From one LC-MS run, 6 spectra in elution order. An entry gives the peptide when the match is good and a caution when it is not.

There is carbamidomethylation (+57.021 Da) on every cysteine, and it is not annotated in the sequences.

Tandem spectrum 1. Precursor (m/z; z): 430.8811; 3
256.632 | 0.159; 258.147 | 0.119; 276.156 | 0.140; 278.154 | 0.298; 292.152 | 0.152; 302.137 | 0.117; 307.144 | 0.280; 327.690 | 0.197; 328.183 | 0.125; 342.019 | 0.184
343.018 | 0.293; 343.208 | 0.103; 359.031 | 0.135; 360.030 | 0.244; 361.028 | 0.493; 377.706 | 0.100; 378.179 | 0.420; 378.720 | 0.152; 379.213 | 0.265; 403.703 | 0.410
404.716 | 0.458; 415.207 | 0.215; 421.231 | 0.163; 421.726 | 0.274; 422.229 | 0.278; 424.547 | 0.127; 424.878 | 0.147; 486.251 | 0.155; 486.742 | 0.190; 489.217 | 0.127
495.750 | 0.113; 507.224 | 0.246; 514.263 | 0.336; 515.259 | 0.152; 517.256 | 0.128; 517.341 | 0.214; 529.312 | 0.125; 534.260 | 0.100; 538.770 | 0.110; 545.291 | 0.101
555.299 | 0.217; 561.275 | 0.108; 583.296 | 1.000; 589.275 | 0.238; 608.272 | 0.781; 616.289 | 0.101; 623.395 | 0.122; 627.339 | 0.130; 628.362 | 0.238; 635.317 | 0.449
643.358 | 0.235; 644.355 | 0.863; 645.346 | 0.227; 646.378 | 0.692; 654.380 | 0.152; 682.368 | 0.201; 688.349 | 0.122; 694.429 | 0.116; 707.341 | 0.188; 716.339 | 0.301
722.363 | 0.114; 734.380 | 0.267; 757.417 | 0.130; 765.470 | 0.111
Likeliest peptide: GNRSPAVTEACK isolated at M+1 99%
Mods: only the fixed ones; Intensity explained: 29%; Bond coverage: 7 of 11; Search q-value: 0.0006; From protein: Fumarate hydratase class I (HNV28_20440, A0A7Y4MSN2); Location: 462-473; Order not shown by the fragments: G1-S4, C11-K12
Peak assignments:
256.632 | 0.159 <b5++>; 258.147 | 0.119 <n/a>; 276.156 | 0.140 <n/a>; 278.154 | 0.298 <n/a>; 292.152 | 0.152 <b6++>; 302.137 | 0.117 <int(TEA)>; 307.144 | 0.280 <y2>; 327.690 | 0.197 <n/a>; 328.183 | 0.125 <n/a>; 342.019 | 0.184 <n/a>
343.018 | 0.293 <n/a>; 343.208 | 0.103 <n/a>; 359.031 | 0.135 <n/a>; 360.030 | 0.244 <n/a>; 361.028 | 0.493 <n/a>; 377.706 | 0.100 <n/a>; 378.179 | 0.420 <y3>; 378.720 | 0.152 <n/a>; 379.213 | 0.265 <n/a>; 403.703 | 0.410 <n/a>
404.716 | 0.458 <n/a>; 415.207 | 0.215 <b4>; 421.231 | 0.163 <n/a>; 421.726 | 0.274 <n/a>; 422.229 | 0.278 <n/a>; 424.547 | 0.127 <p-H2O+++>; 424.878 | 0.147 <p-NH3+++>; 486.251 | 0.155 <n/a>; 486.742 | 0.190 <n/a>; 489.217 | 0.127 <y4-H2O>
495.750 | 0.113 <n/a>; 507.224 | 0.246 <y4>; 514.263 | 0.336 <n/a>; 515.259 | 0.152 <n/a>; 517.256 | 0.128 <n/a>; 517.341 | 0.214 <n/a>; 529.312 | 0.125 <n/a>; 534.260 | 0.100 <n/a>; 538.770 | 0.110 <n/a>; 545.291 | 0.101 <n/a>
555.299 | 0.217 <a6>; 561.275 | 0.108 <n/a>; 583.296 | 1.000 <b6>; 589.275 | 0.238 <n/a>; 608.272 | 0.781 <y5>; 616.289 | 0.101 <n/a>; 623.395 | 0.122 <n/a>; 627.339 | 0.130 <n/a>; 628.362 | 0.238 <n/a>; 635.317 | 0.449 <n/a>
643.358 | 0.235 <n/a>; 644.355 | 0.863 <n/a>; 645.346 | 0.227 <n/a>; 646.378 | 0.692 <n/a>; 654.380 | 0.152 <n/a>; 682.368 | 0.201 <b7>; 688.349 | 0.122 <n/a>; 694.429 | 0.116 <n/a>; 707.341 | 0.188 <y6>; 716.339 | 0.301 <n/a>
722.363 | 0.114 <n/a>; 734.380 | 0.267 <n/a>; 757.417 | 0.130 <n/a>; 765.470 | 0.111 <n/a>

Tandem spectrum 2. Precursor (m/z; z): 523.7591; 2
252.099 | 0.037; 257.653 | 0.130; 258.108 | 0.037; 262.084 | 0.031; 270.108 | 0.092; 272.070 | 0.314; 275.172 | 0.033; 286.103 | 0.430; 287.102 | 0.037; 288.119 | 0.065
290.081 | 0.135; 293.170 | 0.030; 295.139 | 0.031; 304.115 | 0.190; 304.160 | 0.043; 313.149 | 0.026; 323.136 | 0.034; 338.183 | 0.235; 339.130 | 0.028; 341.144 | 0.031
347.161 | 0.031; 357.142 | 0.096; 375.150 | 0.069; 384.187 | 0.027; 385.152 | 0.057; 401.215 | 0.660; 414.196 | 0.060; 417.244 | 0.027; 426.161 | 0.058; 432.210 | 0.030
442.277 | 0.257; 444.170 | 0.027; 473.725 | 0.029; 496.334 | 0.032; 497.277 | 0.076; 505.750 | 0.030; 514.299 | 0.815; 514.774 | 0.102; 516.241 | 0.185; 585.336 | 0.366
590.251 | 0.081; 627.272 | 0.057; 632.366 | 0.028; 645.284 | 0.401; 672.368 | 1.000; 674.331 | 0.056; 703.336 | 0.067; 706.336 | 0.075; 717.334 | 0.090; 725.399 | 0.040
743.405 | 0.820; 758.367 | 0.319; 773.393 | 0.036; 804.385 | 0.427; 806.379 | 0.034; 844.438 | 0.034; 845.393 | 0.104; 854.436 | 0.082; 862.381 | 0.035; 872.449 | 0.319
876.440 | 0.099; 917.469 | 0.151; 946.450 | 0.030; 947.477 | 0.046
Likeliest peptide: SSEASAPLER 99%
Mods: none; Intensity explained: 49%; Bond coverage: 7 of 9; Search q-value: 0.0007; Order not shown by the fragments: E9-R10
Peak assignments:
252.099 | 0.037 <n/a>; 257.653 | 0.130 <n/a>; 258.108 | 0.037 <n/a>; 262.084 | 0.031 <n/a>; 270.108 | 0.092 <int(SEA-H2O)>; 272.070 | 0.314 <n/a>; 275.172 | 0.033 <n/a>; 286.103 | 0.430 <b3-H2O>; 287.102 | 0.037 <n/a>; 288.119 | 0.065 <int(SEA)>
290.081 | 0.135 <n/a>; 293.170 | 0.030 <y5++>; 295.139 | 0.031 <n/a>; 304.115 | 0.190 <b3>; 304.160 | 0.043 <y2>; 313.149 | 0.026 <n/a>; 323.136 | 0.034 <n/a>; 338.183 | 0.235 <n/a>; 339.130 | 0.028 <n/a>; 341.144 | 0.031 <n/a>
347.161 | 0.031 <n/a>; 357.142 | 0.096 <b4-H2O>; 375.150 | 0.069 <b4>; 384.187 | 0.027 <n/a>; 385.152 | 0.057 <n/a>; 401.215 | 0.660 <n/a>; 414.196 | 0.060 <n/a>; 417.244 | 0.027 <y3>; 426.161 | 0.058 <n/a>; 432.210 | 0.030 <n/a>
442.277 | 0.257 <n/a>; 444.170 | 0.027 <b5-H2O>; 473.725 | 0.029 <n/a>; 496.334 | 0.032 <n/a>; 497.277 | 0.076 <y4-NH3>; 505.750 | 0.030 <n/a>; 514.299 | 0.815 <y4>; 514.774 | 0.102 <n/a>; 516.241 | 0.185 <n/a>; 585.336 | 0.366 <y5>
590.251 | 0.081 <n/a>; 627.272 | 0.057 <n/a>; 632.366 | 0.028 <n/a>; 645.284 | 0.401 <n/a>; 672.368 | 1.000 <y6>; 674.331 | 0.056 <n/a>; 703.336 | 0.067 <n/a>; 706.336 | 0.075 <n/a>; 717.334 | 0.090 <n/a>; 725.399 | 0.040 <y7-H2O>
743.405 | 0.820 <y7>; 758.367 | 0.319 <n/a>; 773.393 | 0.036 <n/a>; 804.385 | 0.427 <n/a>; 806.379 | 0.034 <n/a>; 844.438 | 0.034 <n/a>; 845.393 | 0.104 <n/a>; 854.436 | 0.082 <y8-H2O>; 862.381 | 0.035 <n/a>; 872.449 | 0.319 <y8>
876.440 | 0.099 <n/a>; 917.469 | 0.151 <n/a>; 946.450 | 0.030 <n/a>; 947.477 | 0.046 <n/a>

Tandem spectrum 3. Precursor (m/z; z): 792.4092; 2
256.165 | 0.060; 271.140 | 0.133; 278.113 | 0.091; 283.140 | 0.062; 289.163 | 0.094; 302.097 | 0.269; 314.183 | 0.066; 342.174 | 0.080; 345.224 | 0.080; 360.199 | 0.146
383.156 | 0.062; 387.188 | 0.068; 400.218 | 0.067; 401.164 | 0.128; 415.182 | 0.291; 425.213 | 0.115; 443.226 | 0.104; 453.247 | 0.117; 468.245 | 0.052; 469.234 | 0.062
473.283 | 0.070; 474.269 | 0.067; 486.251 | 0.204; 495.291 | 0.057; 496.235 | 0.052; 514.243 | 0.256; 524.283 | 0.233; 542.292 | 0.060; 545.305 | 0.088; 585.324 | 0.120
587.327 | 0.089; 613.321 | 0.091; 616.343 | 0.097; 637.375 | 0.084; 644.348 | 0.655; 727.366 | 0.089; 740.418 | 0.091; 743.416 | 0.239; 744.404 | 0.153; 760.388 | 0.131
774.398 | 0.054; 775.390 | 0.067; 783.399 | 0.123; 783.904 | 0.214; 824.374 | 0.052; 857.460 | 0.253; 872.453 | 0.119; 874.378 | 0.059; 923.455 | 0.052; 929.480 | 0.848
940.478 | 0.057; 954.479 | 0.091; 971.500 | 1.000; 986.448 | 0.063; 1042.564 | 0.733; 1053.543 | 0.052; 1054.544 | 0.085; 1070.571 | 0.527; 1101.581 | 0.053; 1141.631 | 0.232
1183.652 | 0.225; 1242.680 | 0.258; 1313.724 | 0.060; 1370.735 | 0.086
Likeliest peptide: VN[+0.9840]GELVNNVGNLANR 90%
Mods: deamidation on N2; Intensity explained: 52%; Bond coverage: 10 of 14; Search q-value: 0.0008; From protein: Methionine--tRNA ligase (metG, Q1D8K2); Location: 380-394; Order not shown by the fragments: V1-E4, N14-R15
Peak assignments:
256.165 | 0.060 <n/a>; 271.140 | 0.133 <int(NVG)>; 278.113 | 0.091 <n/a>; 283.140 | 0.062 <n/a>; 289.163 | 0.094 <y2>; 302.097 | 0.269 <int(N[+0.9840]GE)>; 314.183 | 0.066 <n/a>; 342.174 | 0.080 <n/a>; 345.224 | 0.080 <n/a>; 360.199 | 0.146 <y3>
383.156 | 0.062 <b4-H2O>; 387.188 | 0.068 <n/a>; 400.218 | 0.067 <n/a>; 401.164 | 0.128 <b4>; 415.182 | 0.291 <int(N[+0.9840]GEL)>; 425.213 | 0.115 <n/a>; 443.226 | 0.104 <n/a>; 453.247 | 0.117 <n/a>; 468.245 | 0.052 <n/a>; 469.234 | 0.062 <n/a>
473.283 | 0.070 <y4>; 474.269 | 0.067 <n/a>; 486.251 | 0.204 <y9++>; 495.291 | 0.057 <n/a>; 496.235 | 0.052 <b5-H2O>; 514.243 | 0.256 <n/a>; 524.283 | 0.233 <n/a>; 542.292 | 0.060 <n/a>; 545.305 | 0.088 <n/a>; 585.324 | 0.120 <a6>
587.327 | 0.089 <y5>; 613.321 | 0.091 <b6>; 616.343 | 0.097 <n/a>; 637.375 | 0.084 <n/a>; 644.348 | 0.655 <y6>; 727.366 | 0.089 <b7>; 740.418 | 0.091 <n/a>; 743.416 | 0.239 <y7>; 744.404 | 0.153 <n/a>; 760.388 | 0.131 <n/a>
774.398 | 0.054 <n/a>; 775.390 | 0.067 <n/a>; 783.399 | 0.123 <p-H2O++>; 783.904 | 0.214 <p-NH3++>; 824.374 | 0.052 <b8-NH3>; 857.460 | 0.253 <y8>; 872.453 | 0.119 <n/a>; 874.378 | 0.059 <n/a>; 923.455 | 0.052 <b9-NH3>; 929.480 | 0.848 <n/a>
940.478 | 0.057 <b9>; 954.479 | 0.091 <y9-NH3>; 971.500 | 1.000 <y9>; 986.448 | 0.063 <n/a>; 1042.564 | 0.733 <n/a>; 1053.543 | 0.052 <y10-NH3>; 1054.544 | 0.085 <n/a>; 1070.571 | 0.527 <y10>; 1101.581 | 0.053 <n/a>; 1141.631 | 0.232 <n/a>
1183.652 | 0.225 <y11>; 1242.680 | 0.258 <n/a>; 1313.724 | 0.060 <n/a>; 1370.735 | 0.086 <n/a>

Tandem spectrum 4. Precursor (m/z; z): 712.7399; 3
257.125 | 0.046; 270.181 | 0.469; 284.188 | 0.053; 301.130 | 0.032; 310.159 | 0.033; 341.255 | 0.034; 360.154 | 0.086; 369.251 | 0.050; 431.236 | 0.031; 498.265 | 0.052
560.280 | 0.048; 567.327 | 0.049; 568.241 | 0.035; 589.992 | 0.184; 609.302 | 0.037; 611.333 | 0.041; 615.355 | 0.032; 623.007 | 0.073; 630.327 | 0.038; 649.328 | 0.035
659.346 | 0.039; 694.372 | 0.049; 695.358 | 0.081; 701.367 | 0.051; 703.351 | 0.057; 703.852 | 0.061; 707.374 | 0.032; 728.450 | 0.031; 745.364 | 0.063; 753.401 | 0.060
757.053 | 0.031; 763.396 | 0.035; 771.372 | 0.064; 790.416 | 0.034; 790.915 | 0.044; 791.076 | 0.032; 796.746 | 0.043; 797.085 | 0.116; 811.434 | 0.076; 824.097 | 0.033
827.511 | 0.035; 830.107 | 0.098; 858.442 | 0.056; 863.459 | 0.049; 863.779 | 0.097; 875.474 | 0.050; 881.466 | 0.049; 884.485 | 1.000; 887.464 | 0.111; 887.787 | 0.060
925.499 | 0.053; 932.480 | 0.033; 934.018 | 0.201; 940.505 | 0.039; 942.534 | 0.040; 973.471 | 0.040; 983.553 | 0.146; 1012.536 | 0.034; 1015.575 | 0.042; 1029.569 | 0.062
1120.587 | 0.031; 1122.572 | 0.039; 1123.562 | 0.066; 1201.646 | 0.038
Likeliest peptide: GLVVPVVRN[+0.9840]ADKQGLAELEK 80%
Peak assignments:
257.125 | 0.046 <n/a>; 270.181 | 0.469 <b3>; 284.188 | 0.053 <n/a>; 301.130 | 0.032 <n/a>; 310.159 | 0.033 <n/a>; 341.255 | 0.034 <a4>; 360.154 | 0.086 <n/a>; 369.251 | 0.050 <b4>; 431.236 | 0.031 <n/a>; 498.265 | 0.052 <n/a>
560.280 | 0.048 <n/a>; 567.327 | 0.049 <int(PVVRN[+0.9840])>; 568.241 | 0.035 <n/a>; 589.992 | 0.184 <n/a>; 609.302 | 0.037 <n/a>; 611.333 | 0.041 <n/a>; 615.355 | 0.032 <n/a>; 623.007 | 0.073 <n/a>; 630.327 | 0.038 <n/a>; 649.328 | 0.035 <n/a>
659.346 | 0.039 <n/a>; 694.372 | 0.049 <n/a>; 695.358 | 0.081 <n/a>; 701.367 | 0.051 <n/a>; 703.351 | 0.057 <n/a>; 703.852 | 0.061 <n/a>; 707.374 | 0.032 <n/a>; 728.450 | 0.031 <n/a>; 745.364 | 0.063 <n/a>; 753.401 | 0.060 <n/a>
757.053 | 0.031 <n/a>; 763.396 | 0.035 <n/a>; 771.372 | 0.064 <n/a>; 790.416 | 0.034 <n/a>; 790.915 | 0.044 <n/a>; 791.076 | 0.032 <n/a>; 796.746 | 0.043 <n/a>; 797.085 | 0.116 <n/a>; 811.434 | 0.076 <n/a>; 824.097 | 0.033 <n/a>
827.511 | 0.035 <n/a>; 830.107 | 0.098 <n/a>; 858.442 | 0.056 <n/a>; 863.459 | 0.049 <n/a>; 863.779 | 0.097 <n/a>; 875.474 | 0.050 <y16-H2O++>; 881.466 | 0.049 <n/a>; 884.485 | 1.000 <y16++>; 887.464 | 0.111 <n/a>; 887.787 | 0.060 <n/a>
925.499 | 0.053 <y17-NH3++>; 932.480 | 0.033 <n/a>; 934.018 | 0.201 <y17++>; 940.505 | 0.039 <n/a>; 942.534 | 0.040 <n/a>; 973.471 | 0.040 <n/a>; 983.553 | 0.146 <y18++>; 1012.536 | 0.034 <n/a>; 1015.575 | 0.042 <y9>; 1029.569 | 0.062 <n/a>
1120.587 | 0.031 <n/a>; 1122.572 | 0.039 <n/a>; 1123.562 | 0.066 <n/a>; 1201.646 | 0.038 <y11>

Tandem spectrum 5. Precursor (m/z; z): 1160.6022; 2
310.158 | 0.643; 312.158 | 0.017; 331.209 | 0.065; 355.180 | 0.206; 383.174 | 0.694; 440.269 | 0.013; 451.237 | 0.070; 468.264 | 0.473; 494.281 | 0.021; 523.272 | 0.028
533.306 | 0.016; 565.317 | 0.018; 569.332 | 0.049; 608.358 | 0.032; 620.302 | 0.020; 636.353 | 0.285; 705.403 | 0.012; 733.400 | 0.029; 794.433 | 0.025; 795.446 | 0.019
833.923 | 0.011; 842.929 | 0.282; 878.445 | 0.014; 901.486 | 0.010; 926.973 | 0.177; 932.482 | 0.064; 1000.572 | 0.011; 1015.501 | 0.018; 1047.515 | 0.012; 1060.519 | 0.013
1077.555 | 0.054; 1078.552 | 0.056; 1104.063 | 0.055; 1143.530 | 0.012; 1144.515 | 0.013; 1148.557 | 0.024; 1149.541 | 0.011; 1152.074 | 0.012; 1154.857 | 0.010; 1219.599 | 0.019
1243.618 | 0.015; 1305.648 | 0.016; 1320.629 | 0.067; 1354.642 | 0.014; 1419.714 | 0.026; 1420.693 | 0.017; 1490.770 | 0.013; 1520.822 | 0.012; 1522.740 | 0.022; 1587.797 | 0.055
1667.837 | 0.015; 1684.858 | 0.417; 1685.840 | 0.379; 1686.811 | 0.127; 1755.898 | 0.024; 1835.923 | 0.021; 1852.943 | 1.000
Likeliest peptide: IK[+226.0776]PAPPAVTATDAQLSSDGVR 90%
Mods: biotinylation on K2; Intensity explained: 58%; Bond coverage: 15 of 20; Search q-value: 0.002; From protein: Gamma-butyrobetaine hydroxylase-like N-terminal domain-containing protein (MXAN_2060, Q1DAN4); Location: 7-27; Order not shown by the fragments: A13-Q14, S16-D18, G19-R21
Peak assignments:
310.158 | 0.643 <n/a>; 312.158 | 0.017 <n/a>; 331.209 | 0.065 <y3>; 355.180 | 0.206 <n/a>; 383.174 | 0.694 <n/a>; 440.269 | 0.013 <a2>; 451.237 | 0.070 <b2-NH3>; 468.264 | 0.473 <b2>; 494.281 | 0.021 <n/a>; 523.272 | 0.028 <int(K[+226.0776]PA)>
533.306 | 0.016 <int(PAPPAV)>; 565.317 | 0.018 <b3>; 569.332 | 0.049 <n/a>; 608.358 | 0.032 <a4>; 620.302 | 0.020 <y6>; 636.353 | 0.285 <b4>; 705.403 | 0.012 <n/a>; 733.400 | 0.029 <b5>; 794.433 | 0.025 <n/a>; 795.446 | 0.019 <n/a>
833.923 | 0.011 <y17-H2O++>; 842.929 | 0.282 <y17++>; 878.445 | 0.014 <y18++>; 901.486 | 0.010 <b7>; 926.973 | 0.177 <y19++>; 932.482 | 0.064 <y9>; 1000.572 | 0.011 <b8>; 1015.501 | 0.018 <b19-NH3++>; 1047.515 | 0.012 <y10>; 1060.519 | 0.013 <n/a>
1077.555 | 0.054 <n/a>; 1078.552 | 0.056 <n/a>; 1104.063 | 0.055 <y20++>; 1143.530 | 0.012 <n/a>; 1144.515 | 0.013 <n/a>; 1148.557 | 0.024 <y11>; 1149.541 | 0.011 <n/a>; 1152.074 | 0.012 <p-NH3++>; 1154.857 | 0.010 <n/a>; 1219.599 | 0.019 <y12>
1243.618 | 0.015 <n/a>; 1305.648 | 0.016 <n/a>; 1320.629 | 0.067 <y13>; 1354.642 | 0.014 <n/a>; 1419.714 | 0.026 <y14>; 1420.693 | 0.017 <n/a>; 1490.770 | 0.013 <y15>; 1520.822 | 0.012 <n/a>; 1522.740 | 0.022 <n/a>; 1587.797 | 0.055 <b14>
1667.837 | 0.015 <y17-NH3>; 1684.858 | 0.417 <y17>; 1685.840 | 0.379 <n/a>; 1686.811 | 0.127 <n/a>; 1755.898 | 0.024 <y18>; 1835.923 | 0.021 <y19-NH3>; 1852.943 | 1.000 <y19>

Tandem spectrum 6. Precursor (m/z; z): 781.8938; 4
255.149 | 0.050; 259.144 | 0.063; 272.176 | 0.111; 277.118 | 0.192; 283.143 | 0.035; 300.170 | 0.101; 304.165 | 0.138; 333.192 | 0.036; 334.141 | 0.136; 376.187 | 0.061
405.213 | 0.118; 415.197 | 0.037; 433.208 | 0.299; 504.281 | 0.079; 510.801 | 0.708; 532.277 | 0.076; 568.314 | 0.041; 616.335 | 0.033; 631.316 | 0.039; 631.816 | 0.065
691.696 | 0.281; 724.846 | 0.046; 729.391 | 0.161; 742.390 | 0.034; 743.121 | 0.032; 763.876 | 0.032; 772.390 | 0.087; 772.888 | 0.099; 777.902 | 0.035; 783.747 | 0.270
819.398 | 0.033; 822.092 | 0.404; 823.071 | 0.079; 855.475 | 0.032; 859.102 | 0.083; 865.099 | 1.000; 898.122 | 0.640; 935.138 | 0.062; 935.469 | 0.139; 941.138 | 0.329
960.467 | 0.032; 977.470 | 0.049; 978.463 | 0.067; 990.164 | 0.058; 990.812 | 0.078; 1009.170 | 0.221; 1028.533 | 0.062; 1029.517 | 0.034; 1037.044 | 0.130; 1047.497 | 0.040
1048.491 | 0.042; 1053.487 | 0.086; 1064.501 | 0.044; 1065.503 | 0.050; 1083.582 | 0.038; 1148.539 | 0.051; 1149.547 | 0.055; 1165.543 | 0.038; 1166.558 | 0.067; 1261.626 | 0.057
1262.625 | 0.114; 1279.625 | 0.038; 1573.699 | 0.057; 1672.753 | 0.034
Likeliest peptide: VGFEVEDYLPEVETRPEDERPRPPVVA 99%
Mods: none; Intensity explained: 71%; Bond coverage: 13 of 26; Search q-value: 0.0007; From protein: Translation initiation factor IF-2 (infB, Q1DAM6); Location: 550-576; Order not shown by the fragments: V12-E17, E19-A27
Peak assignments:
255.149 | 0.050 <n/a>; 259.144 | 0.063 <n/a>; 272.176 | 0.111 <n/a>; 277.118 | 0.192 <int(FE)>; 283.143 | 0.035 <n/a>; 300.170 | 0.101 <n/a>; 304.165 | 0.138 <b3>; 333.192 | 0.036 <n/a>; 334.141 | 0.136 <int(GFE)>; 376.187 | 0.061 <int(FEV)>
405.213 | 0.118 <a4>; 415.197 | 0.037 <b4-H2O>; 433.208 | 0.299 <b4>; 504.281 | 0.079 <a5>; 510.801 | 0.708 <y9++>; 532.277 | 0.076 <b5>; 568.314 | 0.041 <y10++>; 616.335 | 0.033 <y16+++>; 631.316 | 0.039 <n/a>; 631.816 | 0.065 <n/a>
691.696 | 0.281 <y18+++>; 724.846 | 0.046 <n/a>; 729.391 | 0.161 <y19+++>; 742.390 | 0.034 <n/a>; 743.121 | 0.032 <n/a>; 763.876 | 0.032 <n/a>; 772.390 | 0.087 <n/a>; 772.888 | 0.099 <n/a>; 777.902 | 0.035 <n/a>; 783.747 | 0.270 <y20+++>
819.398 | 0.033 <n/a>; 822.092 | 0.404 <y21+++>; 823.071 | 0.079 <n/a>; 855.475 | 0.032 <n/a>; 859.102 | 0.083 <n/a>; 865.099 | 1.000 <y22+++>; 898.122 | 0.640 <y23+++>; 935.138 | 0.062 <n/a>; 935.469 | 0.139 <n/a>; 941.138 | 0.329 <y24+++>
960.467 | 0.032 <n/a>; 977.470 | 0.049 <n/a>; 978.463 | 0.067 <n/a>; 990.164 | 0.058 <y25+++>; 990.812 | 0.078 <n/a>; 1009.170 | 0.221 <y26+++>; 1028.533 | 0.062 <y18-NH3++>; 1029.517 | 0.034 <n/a>; 1037.044 | 0.130 <y18++>; 1047.497 | 0.040 <n/a>
1048.491 | 0.042 <n/a>; 1053.487 | 0.086 <n/a>; 1064.501 | 0.044 <n/a>; 1065.503 | 0.050 <n/a>; 1083.582 | 0.038 <n/a>; 1148.539 | 0.051 <n/a>; 1149.547 | 0.055 <b10>; 1165.543 | 0.038 <n/a>; 1166.558 | 0.067 <n/a>; 1261.626 | 0.057 <n/a>
1262.625 | 0.114 <n/a>; 1279.625 | 0.038 <n/a>; 1573.699 | 0.057 <n/a>; 1672.753 | 0.034 <n/a>

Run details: The sample was obtained from Myxococcus xanthus. Sample details: material: cells; treatment: biotin 100 µM and cephalexin 35 µg/ml; time: 4 h; medium: 1% CTT liquid medium; extract: streptavidin enrichment of biotinylated proteins, on-bead tryptic digest. Proteins were cut into peptides with trypsin. MS instrument: Orbitrap Exploris 480 | fragmentation: HCD.